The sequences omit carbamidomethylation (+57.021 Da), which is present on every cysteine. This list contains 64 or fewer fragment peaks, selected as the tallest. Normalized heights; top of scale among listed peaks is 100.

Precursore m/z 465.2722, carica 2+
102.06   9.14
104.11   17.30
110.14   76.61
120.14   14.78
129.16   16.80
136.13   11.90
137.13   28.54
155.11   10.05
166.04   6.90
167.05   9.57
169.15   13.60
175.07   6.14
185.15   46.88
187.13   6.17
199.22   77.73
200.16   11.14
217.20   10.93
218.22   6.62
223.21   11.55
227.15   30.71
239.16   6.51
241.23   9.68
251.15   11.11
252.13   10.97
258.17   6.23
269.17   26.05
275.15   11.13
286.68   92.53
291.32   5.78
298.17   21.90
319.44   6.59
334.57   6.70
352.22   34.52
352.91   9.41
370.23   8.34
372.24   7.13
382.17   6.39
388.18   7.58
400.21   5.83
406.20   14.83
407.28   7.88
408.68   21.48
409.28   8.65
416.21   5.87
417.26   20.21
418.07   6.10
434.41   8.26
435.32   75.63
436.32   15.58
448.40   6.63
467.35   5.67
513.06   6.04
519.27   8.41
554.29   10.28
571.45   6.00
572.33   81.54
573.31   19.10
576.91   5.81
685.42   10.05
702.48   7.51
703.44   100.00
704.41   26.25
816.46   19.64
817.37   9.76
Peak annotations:
185.15 → y(1)
298.17 → y(2)
435.32 → y(3)
572.33 → y(4)
286.68 → y(4)²⁺
703.44 → y(5)
352.22 → y(5)²⁺
816.46 → y(6)
227.15 → b(2)
167.05 → y(1)-H2O
417.26 → y(3)-H2O
199.22 → a(2)
467.35 → a(4)
104.11 → immonium M
110.14 → immonium H
418.07 → y(3)-H2O iso1
436.32 → y(3) iso1
573.31 → y(4) iso1
704.41 → y(5) iso1
817.37 → y(6) iso1
Candidate peptides:
#1 LLMHHIR(+10) (99%)
PTMs: a heavy SILAC label on R7; Calculated mass: 928.5304 Da; Error: -0.6 ppm; Explained intensity: 64%; Bonds covered: 6 of 6; Precursor neutral mass: 928.530 Da; Order not shown by the fragments: none

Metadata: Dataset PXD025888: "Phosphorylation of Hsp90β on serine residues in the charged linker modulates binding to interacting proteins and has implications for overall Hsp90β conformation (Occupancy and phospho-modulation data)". Sample species: Homo sapiens. Mass spectrometer: Orbitrap Fusion. Fragment masses are of low resolution, good to about 0.5 m/z.